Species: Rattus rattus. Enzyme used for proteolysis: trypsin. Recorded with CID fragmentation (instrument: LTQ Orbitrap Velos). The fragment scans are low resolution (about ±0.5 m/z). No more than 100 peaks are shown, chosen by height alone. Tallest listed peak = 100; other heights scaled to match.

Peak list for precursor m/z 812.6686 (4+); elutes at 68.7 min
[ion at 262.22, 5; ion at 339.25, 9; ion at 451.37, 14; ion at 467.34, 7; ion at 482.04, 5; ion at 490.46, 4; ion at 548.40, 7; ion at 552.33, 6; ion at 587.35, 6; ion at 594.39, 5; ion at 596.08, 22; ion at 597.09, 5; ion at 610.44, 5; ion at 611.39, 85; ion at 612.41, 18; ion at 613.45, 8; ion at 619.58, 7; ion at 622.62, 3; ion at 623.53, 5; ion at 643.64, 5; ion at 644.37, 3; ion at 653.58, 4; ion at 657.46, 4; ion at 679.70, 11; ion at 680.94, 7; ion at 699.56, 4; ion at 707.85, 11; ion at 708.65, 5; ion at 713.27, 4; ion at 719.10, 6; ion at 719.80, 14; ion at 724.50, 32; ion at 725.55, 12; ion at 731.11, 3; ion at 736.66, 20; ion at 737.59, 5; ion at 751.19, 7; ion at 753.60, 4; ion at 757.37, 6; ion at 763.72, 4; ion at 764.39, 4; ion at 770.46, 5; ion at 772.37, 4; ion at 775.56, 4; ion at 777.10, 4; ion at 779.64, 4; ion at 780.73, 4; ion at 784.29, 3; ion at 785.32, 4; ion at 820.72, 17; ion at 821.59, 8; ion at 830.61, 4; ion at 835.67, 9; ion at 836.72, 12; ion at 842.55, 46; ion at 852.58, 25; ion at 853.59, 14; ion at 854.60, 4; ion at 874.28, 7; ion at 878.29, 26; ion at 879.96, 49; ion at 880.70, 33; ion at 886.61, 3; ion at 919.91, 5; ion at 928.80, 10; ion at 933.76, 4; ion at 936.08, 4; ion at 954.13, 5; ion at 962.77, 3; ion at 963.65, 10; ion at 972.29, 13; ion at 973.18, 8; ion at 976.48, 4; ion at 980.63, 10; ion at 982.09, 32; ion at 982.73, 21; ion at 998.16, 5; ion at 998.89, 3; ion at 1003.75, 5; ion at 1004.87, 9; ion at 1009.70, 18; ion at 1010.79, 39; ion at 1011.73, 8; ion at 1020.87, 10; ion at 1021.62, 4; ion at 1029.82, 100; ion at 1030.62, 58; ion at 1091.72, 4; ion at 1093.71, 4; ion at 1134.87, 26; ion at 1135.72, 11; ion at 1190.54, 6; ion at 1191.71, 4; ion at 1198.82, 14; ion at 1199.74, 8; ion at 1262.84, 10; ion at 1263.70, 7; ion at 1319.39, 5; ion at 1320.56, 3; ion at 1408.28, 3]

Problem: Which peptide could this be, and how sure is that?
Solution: (+304.21)-DIIEHLNM(+15.99)AGGPADTSDPLQQIC(+57.02)K(+304.21), 0.99

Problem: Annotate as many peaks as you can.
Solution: [(451.37, "y1+"), (611.39, "y2+"), (724.50, "y3+"), (852.58, "y4+"), (980.63, "y5+"), (1093.71, "y6+"), (596.08, "y7++"), (775.56, "b4+"), (679.70, "b9++"), (707.85, "b10++"), (736.66, "b11++"), (820.72, "b13++"), (878.29, "b14++"), (928.80, "b15++"), (972.29, "b16++"), (1029.82, "b17++"), (1134.87, "b19++"), (1198.82, "b20++"), (1262.84, "b21++"), (1319.39, "b22++"), (594.39, "y2-NH3+"), (612.41, "y2+ isotope"), (725.55, "y3+ isotope"), (853.59, "y4+ isotope")]

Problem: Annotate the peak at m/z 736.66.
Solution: Peak m/z 736.66 -> b11++: the first 11 residues (DIIEHLNMAGG), charge 2+.